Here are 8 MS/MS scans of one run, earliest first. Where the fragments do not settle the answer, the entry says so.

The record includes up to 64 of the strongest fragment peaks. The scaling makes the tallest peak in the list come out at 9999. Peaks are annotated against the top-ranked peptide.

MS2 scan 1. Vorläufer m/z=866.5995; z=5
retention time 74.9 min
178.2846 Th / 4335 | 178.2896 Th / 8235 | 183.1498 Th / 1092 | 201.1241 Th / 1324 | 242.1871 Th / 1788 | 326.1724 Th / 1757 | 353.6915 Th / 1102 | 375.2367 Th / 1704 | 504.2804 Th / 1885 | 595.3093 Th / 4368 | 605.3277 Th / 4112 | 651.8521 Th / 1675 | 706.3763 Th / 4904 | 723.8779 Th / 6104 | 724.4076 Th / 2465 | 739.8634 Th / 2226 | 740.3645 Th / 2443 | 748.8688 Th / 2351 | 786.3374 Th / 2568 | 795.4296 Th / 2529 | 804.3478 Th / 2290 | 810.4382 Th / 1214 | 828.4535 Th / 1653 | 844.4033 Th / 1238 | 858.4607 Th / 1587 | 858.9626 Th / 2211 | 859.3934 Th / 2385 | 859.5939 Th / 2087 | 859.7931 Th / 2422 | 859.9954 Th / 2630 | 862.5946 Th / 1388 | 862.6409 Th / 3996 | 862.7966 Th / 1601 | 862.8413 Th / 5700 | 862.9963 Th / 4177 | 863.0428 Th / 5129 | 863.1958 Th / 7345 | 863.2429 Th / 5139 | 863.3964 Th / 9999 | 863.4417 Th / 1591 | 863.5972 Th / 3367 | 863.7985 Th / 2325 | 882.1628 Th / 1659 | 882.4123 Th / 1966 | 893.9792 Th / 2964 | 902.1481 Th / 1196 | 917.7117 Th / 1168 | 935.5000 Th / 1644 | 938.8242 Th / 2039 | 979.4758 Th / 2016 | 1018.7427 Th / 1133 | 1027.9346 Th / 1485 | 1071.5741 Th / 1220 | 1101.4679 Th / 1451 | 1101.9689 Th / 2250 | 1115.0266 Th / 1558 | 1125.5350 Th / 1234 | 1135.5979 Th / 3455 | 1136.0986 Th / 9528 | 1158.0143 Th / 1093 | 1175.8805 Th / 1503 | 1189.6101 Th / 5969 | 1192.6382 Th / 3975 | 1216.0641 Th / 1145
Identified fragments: y3 (375.2367), y4 (504.2804), y5 (605.3277), y6 (706.3763), y6 2+ (353.6915), y9 (979.4758), y11 (1189.6101), y11 2+ (595.3093), y12 2+ (651.8521), y32 3+ (1175.8805), b7 (804.3478), b19 2+ (1027.9346), b20 2+ (1101.4679), b21 2+ (1158.0143), b7-H2O (786.3374), p-H2O 5+ (862.9963), p-NH3 5+ (863.1958), int. PLD (326.1724), p-NH3 5+ 13C (863.3964), p-NH3 5+ 13C2 (863.5972), p-NH3 5+ 13C3 (863.7985), b20 2+ 13C (1101.9689)
First choice: EPISM[Oxidation]ETPIGDDEDSHLGDFIEDTTLELPLDSATTESLR + an aluminium ion in place of three protons (+23.958 Da) (site open), low, 40%; or anything else, low, 60%
Measured neutral mass: 4327.961 Da

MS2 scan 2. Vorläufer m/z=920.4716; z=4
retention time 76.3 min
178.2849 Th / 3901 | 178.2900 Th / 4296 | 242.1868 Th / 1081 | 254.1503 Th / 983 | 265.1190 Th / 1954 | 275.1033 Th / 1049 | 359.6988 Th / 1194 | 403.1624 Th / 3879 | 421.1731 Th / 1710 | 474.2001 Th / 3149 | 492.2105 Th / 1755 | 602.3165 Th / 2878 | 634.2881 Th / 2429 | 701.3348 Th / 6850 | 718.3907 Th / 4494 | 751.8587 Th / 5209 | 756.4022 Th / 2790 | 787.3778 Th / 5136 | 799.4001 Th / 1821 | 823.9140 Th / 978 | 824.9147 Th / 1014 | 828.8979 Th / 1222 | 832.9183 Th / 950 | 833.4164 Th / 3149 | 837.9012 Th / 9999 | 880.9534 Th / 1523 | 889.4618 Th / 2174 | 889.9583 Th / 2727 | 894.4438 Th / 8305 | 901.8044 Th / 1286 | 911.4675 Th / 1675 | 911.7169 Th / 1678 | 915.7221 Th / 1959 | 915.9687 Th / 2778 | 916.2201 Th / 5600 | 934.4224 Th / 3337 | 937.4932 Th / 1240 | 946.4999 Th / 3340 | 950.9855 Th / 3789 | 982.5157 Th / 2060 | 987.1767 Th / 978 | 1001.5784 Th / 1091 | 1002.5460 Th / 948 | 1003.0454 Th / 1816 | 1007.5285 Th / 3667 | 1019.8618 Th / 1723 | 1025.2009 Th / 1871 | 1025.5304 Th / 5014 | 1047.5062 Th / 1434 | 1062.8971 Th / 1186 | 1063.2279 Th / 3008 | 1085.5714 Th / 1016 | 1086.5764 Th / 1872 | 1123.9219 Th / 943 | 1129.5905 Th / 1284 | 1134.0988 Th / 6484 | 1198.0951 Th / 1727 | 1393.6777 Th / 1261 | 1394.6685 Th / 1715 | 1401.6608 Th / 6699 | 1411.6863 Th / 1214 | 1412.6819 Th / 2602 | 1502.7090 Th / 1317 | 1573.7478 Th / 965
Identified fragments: y8 (934.4224), y12 (1401.6608), y12 2+ (701.3348), y13 (1502.7090), y13 2+ (751.8587), y14 (1573.7478), y14 2+ (787.3778), y15 2+ (837.9012), y16 2+ (894.4438), y17 2+ (950.9855), y18 2+ (1007.5285), y20 2+ (1085.5714), y21 2+ (1134.0988), y21 3+ (756.4022), y25 3+ (901.8044), y27 3+ (982.5157), y28 3+ (1025.5304), y29 3+ (1063.2279), y31 3+ (1129.5905), b3 (421.1731), b4 (492.2105), b9 (1047.5062), b12 (1412.6819), b15 2+ (833.4164), b16 2+ (889.9583), b17 2+ (946.4999), b18 2+ (1003.0454), y15-H2O 2+ (828.8979), b2-H2O (275.1033), b3-H2O (403.1624), b4-H2O (474.2001), b12-H2O (1394.6685), b16-H2O 2+ (880.9534), b17-H2O 2+ (937.4932), a2 (265.1190), p-H2O 4+ (915.9687), p-NH3 4+ (916.2201), int. VPG (254.1503)
First choice: EYQAIEQ[Deamidated]LAEHVPGVLLLTATPEQLGMESHFAR, low, 50%; or EYQAIEQLAEHVPGVLLLTATPEQLGMESHFAR with an M+1 precursor, low, 45%
The extra dalton could be deamidation or an isotope peak.
Measured neutral mass: 3677.857 Da

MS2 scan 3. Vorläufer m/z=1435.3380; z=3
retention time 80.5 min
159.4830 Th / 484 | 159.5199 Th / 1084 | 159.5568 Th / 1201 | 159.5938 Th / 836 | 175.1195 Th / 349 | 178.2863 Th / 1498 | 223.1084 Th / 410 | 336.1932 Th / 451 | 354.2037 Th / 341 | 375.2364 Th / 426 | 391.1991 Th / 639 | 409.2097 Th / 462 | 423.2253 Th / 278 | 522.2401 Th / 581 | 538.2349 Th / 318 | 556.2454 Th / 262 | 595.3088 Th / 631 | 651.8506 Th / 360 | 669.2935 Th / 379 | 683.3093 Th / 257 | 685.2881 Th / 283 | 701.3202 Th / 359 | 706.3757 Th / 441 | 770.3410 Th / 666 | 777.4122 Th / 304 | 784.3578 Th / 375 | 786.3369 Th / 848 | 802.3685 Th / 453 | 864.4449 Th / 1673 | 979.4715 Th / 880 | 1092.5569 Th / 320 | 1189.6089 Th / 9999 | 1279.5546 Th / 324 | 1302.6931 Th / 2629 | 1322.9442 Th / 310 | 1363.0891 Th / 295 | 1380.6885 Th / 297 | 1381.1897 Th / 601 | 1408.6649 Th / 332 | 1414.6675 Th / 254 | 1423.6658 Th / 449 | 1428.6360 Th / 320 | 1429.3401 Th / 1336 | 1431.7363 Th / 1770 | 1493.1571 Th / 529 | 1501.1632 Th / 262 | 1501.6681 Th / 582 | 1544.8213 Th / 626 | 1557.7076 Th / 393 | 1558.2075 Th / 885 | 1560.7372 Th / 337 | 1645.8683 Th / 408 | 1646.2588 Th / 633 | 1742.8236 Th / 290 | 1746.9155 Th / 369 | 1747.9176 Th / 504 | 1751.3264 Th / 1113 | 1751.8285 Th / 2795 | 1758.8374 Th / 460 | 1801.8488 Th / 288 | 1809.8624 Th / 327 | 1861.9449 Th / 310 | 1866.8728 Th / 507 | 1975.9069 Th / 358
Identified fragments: y1 (175.1195), y5 (595.3088), y31 2+ (1751.3264), y32 2+ (1801.8488), y31-NH3 2+ (1742.8236), p-NH3 3+ (1429.3401), y31 2+ 13C (1751.8285)
First choice: ASYQHNTENGRLYLSGTSQRDSYYSLNASWNGSFTATR with an M+1 precursor, very low, 25%; or LQVYHFSINSIDIAMEVMTRAFTFSDSSASKEDEN[Deamidated]YR with an M+1 precursor, very low, 20%; or anything else, low, 55%
Measured neutral mass: 4302.992 Da (M+1 peak)

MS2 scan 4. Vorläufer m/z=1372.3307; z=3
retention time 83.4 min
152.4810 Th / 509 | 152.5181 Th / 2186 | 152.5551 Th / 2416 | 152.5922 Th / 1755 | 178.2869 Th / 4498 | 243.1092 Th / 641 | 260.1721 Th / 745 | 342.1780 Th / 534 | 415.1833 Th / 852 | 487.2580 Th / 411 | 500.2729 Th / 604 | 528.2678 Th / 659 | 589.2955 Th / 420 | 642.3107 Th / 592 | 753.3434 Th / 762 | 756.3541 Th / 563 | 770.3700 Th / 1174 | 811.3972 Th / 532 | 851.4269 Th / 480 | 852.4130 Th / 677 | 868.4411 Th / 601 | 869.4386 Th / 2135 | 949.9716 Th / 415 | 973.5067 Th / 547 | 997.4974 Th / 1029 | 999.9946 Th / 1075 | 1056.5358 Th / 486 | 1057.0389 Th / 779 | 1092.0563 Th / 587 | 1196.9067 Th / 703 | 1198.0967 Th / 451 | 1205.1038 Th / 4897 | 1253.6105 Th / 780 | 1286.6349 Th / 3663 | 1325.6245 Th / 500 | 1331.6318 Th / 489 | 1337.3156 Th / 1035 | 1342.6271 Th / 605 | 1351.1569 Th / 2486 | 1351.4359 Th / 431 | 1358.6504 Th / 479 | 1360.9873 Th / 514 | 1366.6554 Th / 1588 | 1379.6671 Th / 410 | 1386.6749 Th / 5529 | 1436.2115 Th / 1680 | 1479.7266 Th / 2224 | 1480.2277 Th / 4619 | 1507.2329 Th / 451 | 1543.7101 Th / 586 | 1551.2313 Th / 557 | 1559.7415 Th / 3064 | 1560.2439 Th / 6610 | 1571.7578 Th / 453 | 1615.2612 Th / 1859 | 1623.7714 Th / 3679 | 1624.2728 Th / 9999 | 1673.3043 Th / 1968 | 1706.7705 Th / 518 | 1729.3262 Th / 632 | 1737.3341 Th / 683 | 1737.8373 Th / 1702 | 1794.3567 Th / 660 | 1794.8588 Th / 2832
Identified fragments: y5 (589.2955), y8 (973.5067), y8 2+ (487.2580), y11 (1379.6671), y13 2+ (811.3972), y16 2+ (999.9946), y17 2+ (1056.5358), y18 2+ (1092.0563), y20 2+ (1205.1038), y21 2+ (1286.6349), y22 2+ (1351.1569), y23 2+ (1386.6749), y24 2+ (1436.2115), y25 2+ (1479.7266), y26 2+ (1559.7415), y27 2+ (1623.7714), y28 2+ (1673.3043), y29 2+ (1737.3341), y30 2+ (1794.3567), b4 (415.1833), b5 (528.2678), b6 (642.3107), b7 (770.3700), b8 (869.4386), b9 (997.4974), b14 (1543.7101), b15 (1706.7705), y26-NH3 2+ (1551.2313), y27-NH3 2+ (1615.2612), b7-NH3 (753.3434), b8-H2O (851.4269), b8-NH3 (852.4130), b12-H2O (1325.6245), a5 (500.2729), p-NH3 3+ (1366.6554), int. NQ (243.1092), int. NQV (342.1780), y17 2+ 13C (1057.0389), y25 2+ 13C (1480.2277), y26 2+ 13C (1560.2439), y27 2+ 13C (1624.2728), y29 2+ 13C (1737.8373)
First choice: IEDGINQVQC[Carbamidomethyl]SVAEYPEAITYLLEQYDRVEAE[Methyl]EAR, very low, 35%; or IEDGINQVQC[Carbamidomethyl]SVAEYPEAITYLLEQYDRVEAEE[Methyl]AR, very low, 35%; or IEDGINQVQC[Carbamidomethyl]SVAEYPEAITYLLEQYDRVEAEEAR[Methyl], very low, 20%; or anything else, very low, 10%
Too few site-determining ions to place the modification firmly.
Measured neutral mass: 4113.970 Da

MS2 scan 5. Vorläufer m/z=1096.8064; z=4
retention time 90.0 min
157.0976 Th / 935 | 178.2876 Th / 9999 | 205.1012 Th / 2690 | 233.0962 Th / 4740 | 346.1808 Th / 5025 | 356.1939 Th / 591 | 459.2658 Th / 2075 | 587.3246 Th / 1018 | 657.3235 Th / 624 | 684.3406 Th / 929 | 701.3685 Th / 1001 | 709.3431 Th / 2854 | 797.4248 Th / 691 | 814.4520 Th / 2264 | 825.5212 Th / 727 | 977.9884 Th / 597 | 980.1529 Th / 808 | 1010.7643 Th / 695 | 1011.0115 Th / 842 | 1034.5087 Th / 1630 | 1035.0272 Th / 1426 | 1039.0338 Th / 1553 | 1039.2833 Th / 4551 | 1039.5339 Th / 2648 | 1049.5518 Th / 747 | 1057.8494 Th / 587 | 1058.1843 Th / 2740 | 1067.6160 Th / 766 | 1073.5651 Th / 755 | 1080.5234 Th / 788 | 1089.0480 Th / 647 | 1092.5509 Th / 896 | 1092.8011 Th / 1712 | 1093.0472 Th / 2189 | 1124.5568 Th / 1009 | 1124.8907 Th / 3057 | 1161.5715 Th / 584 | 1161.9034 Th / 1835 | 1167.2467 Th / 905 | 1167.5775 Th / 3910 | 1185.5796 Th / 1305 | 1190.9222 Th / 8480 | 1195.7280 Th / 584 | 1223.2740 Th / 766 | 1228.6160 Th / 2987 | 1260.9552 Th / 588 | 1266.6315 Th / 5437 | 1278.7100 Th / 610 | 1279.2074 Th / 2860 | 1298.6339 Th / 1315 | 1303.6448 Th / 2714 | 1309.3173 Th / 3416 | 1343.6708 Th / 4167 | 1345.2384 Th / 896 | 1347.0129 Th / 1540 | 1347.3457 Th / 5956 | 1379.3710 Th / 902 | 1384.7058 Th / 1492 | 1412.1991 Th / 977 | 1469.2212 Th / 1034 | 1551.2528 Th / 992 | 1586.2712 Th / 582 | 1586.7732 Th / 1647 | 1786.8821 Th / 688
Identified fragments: y11 2+ (709.3431), y22 2+ (1343.6708), y23 2+ (1412.1991), y24 2+ (1469.2212), y26 2+ (1586.2712), y26 3+ (1057.8494), y28 3+ (1124.5568), y29 3+ (1167.2467), y30 3+ (1190.9222), y31 3+ (1228.6160), y32 3+ (1266.6315), y33 3+ (1309.3173), y34 3+ (1347.0129), y35 3+ (1384.7058), b2 (233.0962), b3 (346.1808), b4 (459.2658), b5 (587.3246), b6 (701.3685), b7 (814.4520), b6-NH3 (684.3406), b7-NH3 (797.4248), a2 (205.1012), p-NH3 4+ (1092.5509), int. LQN (356.1939), p-NH3 4+ 13C (1092.8011), p-NH3 4+ 13C2 (1093.0472), y28 3+ 13C (1124.8907), y34 3+ 13C (1347.3457), y26 2+ 13C (1586.7732)
First choice: TMLLQNIAQSIAYNHPDC[Carbamidomethyl]VLMVLLIDERPEEVTE[Methyl]MQR, very low, 10%; or TMLLQNIAQSIAYNHPDC[Carbamidomethyl]VLMVLLIDE[Methyl]RPEEVTEMQR, very low, 10%; or TMLLQNIAQSIAYNHPDC[Carbamidomethyl]VLMVLLIDERPE[Methyl]EVTEMQR, very low, 10%; or TMLLQNIAQSIAYNHPDC[Carbamidomethyl]VLMVLLIDERPEE[Methyl]VTEMQR, very low, 10%; or anything else, low, 60%
Too few site-determining ions to place the modification firmly.
Measured neutral mass: 4383.196 Da

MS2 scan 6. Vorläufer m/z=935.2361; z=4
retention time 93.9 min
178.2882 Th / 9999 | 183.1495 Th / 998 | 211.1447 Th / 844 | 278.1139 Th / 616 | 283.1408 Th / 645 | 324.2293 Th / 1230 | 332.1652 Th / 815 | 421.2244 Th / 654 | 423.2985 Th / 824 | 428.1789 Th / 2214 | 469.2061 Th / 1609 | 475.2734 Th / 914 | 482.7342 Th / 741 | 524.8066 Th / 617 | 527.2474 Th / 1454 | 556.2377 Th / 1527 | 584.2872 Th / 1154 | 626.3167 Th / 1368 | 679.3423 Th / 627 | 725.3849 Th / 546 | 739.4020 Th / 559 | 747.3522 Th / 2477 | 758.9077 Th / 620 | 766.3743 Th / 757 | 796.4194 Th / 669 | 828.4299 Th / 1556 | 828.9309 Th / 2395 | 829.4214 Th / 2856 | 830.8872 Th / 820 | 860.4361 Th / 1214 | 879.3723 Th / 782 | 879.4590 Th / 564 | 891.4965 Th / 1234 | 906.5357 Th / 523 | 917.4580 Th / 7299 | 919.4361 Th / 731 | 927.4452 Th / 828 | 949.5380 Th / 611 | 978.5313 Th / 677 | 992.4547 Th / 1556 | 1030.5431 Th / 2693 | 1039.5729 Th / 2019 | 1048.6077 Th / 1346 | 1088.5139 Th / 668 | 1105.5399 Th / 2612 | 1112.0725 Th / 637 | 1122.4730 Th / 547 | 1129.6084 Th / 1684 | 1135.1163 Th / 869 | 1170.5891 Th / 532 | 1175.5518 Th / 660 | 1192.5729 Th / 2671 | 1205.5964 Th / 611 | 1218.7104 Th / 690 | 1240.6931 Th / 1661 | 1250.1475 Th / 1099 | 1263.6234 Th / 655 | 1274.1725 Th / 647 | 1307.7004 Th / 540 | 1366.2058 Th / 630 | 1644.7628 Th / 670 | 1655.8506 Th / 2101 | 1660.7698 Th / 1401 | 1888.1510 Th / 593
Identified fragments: y3 (421.2244), y4 (584.2872), y5 (747.3522), y6 (860.4361), y7 (917.4580), y8 (1030.5431), y9 (1129.6084), y14 (1655.8506), y14 2+ (828.4299), y18 2+ (1039.5729), b3 (332.1652), b8 (879.3723), b9 (992.4547), b10 (1105.5399), b11 (1192.5729), b16 (1660.7698), b10-NH3 (1088.5139), b11-NH3 (1175.5518), int. PAN (283.1408), int. PII (324.2293), int. PIIV (423.2985), int. PSQD (428.1789), int. PANGE (469.2061), int. PSQDV (527.2474), int. PSQDVV (626.3167), y14 2+ 13C (828.9309)
First choice: ALM[Oxidation]MSTNNILSPANGEPIIVPSQDVVLGLYYMTR[Methyl], very low, 35%; or anything else, moderate, 65%
Measured neutral mass: 3736.915 Da

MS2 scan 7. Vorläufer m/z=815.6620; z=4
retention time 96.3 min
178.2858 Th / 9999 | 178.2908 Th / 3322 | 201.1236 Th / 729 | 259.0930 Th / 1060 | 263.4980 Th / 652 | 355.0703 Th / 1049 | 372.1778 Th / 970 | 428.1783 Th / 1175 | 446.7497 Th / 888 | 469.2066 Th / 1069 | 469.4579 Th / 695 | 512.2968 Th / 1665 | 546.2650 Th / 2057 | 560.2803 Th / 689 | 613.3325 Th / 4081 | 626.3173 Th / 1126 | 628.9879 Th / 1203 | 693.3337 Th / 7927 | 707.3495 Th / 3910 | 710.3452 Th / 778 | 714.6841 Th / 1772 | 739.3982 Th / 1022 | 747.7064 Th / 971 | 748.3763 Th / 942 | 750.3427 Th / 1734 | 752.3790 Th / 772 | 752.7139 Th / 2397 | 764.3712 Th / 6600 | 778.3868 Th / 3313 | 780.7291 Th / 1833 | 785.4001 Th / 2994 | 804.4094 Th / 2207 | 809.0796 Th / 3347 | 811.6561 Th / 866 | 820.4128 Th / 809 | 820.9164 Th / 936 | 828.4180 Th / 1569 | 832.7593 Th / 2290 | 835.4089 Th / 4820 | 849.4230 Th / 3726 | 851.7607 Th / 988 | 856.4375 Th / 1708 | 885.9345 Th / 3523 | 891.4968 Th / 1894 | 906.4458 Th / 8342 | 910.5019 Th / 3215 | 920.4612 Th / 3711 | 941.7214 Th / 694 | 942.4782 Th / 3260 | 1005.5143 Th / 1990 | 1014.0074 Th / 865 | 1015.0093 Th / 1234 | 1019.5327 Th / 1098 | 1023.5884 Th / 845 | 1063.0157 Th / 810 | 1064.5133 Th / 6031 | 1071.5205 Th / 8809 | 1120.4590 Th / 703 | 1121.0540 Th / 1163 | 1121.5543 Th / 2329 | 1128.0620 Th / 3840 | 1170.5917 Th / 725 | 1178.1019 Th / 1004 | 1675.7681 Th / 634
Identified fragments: y5 (546.2650), y6 (693.3337), y7 (764.3712), y8 (835.4089), y9 (906.4458), y10 (1005.5143), b5 (613.3325), b8 (910.5019), b9 (1023.5884), b9 2+ (512.2968), b14 2+ (820.4128), b15 2+ (885.9345), b16 2+ (942.4782), b17 2+ (1014.0074), b18 2+ (1071.5205), b18 3+ (714.6841), b19 2+ (1128.0620), b19 3+ (752.3790), b20 3+ (785.4001), b21 3+ (809.0796), b22 3+ (832.7593), b23 3+ (856.4375), b8-H2O 2+ (446.7497), b18-NH3 2+ (1063.0157), int. SL (201.1236), int. E[Methyl]D (259.0930), int. LE[Methyl]D (372.1778), b14 2+ 13C (820.9164)
First choice: RVEIDPSLLEDDKEMLE[Methyl]DLVAAAFNDAAR, moderate, 80%; or RVEIDPSLLEDDKEMLED[Methyl]LVAAAFNDAAR, very low, 5%
Too few site-determining ions to place the modification firmly.
Measured neutral mass: 3258.619 Da

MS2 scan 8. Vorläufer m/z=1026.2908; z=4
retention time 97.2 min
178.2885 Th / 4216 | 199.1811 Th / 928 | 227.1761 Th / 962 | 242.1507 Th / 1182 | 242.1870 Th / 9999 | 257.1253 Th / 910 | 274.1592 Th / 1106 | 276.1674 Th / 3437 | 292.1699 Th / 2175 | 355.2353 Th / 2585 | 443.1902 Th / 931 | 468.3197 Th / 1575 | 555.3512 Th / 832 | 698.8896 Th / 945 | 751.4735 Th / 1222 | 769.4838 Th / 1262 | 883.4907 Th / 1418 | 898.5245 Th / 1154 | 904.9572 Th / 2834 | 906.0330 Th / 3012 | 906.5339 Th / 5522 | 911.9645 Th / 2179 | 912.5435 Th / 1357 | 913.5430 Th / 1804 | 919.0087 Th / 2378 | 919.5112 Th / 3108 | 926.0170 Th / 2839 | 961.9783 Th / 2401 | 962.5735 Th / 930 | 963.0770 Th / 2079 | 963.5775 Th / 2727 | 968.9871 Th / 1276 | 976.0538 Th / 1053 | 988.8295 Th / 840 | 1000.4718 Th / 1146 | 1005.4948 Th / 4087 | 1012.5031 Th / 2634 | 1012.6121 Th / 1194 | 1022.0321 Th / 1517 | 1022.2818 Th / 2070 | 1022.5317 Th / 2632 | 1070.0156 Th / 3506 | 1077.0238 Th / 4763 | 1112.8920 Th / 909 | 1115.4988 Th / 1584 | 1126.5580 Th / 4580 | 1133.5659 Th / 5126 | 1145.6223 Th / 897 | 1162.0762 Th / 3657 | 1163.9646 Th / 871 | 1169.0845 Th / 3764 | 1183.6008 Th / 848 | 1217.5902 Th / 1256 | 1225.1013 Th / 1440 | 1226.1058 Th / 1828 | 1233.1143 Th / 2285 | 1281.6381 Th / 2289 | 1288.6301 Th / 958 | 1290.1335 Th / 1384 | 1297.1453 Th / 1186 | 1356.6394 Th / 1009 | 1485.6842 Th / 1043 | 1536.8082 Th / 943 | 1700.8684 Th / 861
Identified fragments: y2 (276.1674), y8 (1000.4718), y9 (1115.4988), y11 (1356.6394), y12 (1485.6842), y15 2+ (904.9572), y16 2+ (961.9783), y17 2+ (1005.4948), y18 2+ (1077.0238), y19 2+ (1133.5659), y20 2+ (1169.0845), y21 2+ (1233.1143), y22 2+ (1297.1453), b2 (227.1761), b3 (355.2353), b4 (468.3197), b5 (555.3512), b7 (769.4838), b8 (898.5245), y22-NH3 2+ (1288.6301), b7-H2O (751.4735), a2 (199.1811), p-NH3 4+ (1022.0321), p-NH3 4+ 13C (1022.2818), p-NH3 4+ 13C2 (1022.5317)
First choice: LLQLSTLELQQELQQALE[Methyl]SNPLLEQIDTHEEIDTR, moderate, 65%; or LLQLSTLE[Methyl]LQQELQQALESNPLLEQIDTHEEIDTR, very low, 5%; or anything else, very low, 30%
Too few site-determining ions to place the modification firmly.
Measured neutral mass: 4101.134 Da

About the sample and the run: Origin (species): Escherichia coli. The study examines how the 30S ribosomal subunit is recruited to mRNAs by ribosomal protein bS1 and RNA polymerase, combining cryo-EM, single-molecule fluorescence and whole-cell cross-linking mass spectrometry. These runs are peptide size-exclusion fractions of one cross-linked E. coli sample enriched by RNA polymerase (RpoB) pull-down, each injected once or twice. The sample: fraction: peptide SEC fraction 5. enzyme=trypsin. Recorded with HCD fragmentation (instrument: Orbitrap Fusion Lumos).